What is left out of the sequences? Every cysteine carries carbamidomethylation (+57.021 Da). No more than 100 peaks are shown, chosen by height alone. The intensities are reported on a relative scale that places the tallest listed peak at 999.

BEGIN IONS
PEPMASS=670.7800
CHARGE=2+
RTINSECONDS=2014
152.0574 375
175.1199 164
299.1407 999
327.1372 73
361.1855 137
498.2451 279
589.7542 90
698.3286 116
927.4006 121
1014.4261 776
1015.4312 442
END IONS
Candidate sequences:
* YYSDNAEHADR (prob. 99%)
Modified residues: none
Monoisotopic mass: 1339.5429 Da
Error: +1.9 ppm
Matched intensity: 87%
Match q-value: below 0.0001
Source protein: Uncharacterized protein (SPO0915, Q5LUY7)
Protein positions: 70-80
Taxon: Ruegeria pomeroyi
Order not shown by the fragments: D4-N5, A6-E7, A9-D10
Peak labels: 299.1407 a(2), 1014.4261 y(9), 1015.4312 y(9) iso1, 498.2451 y(4), 175.1199 y(1), 361.1855 y(3), 927.4006 y(8), 698.3286 y(6), 327.1372 b(2)

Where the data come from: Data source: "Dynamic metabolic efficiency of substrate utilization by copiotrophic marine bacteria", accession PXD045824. The study covers Alteromonas macleodii and Ruegeria pomeroyi DSS-3. Digestion protease: trypsin. Instrument for these spectra: Orbitrap Fusion.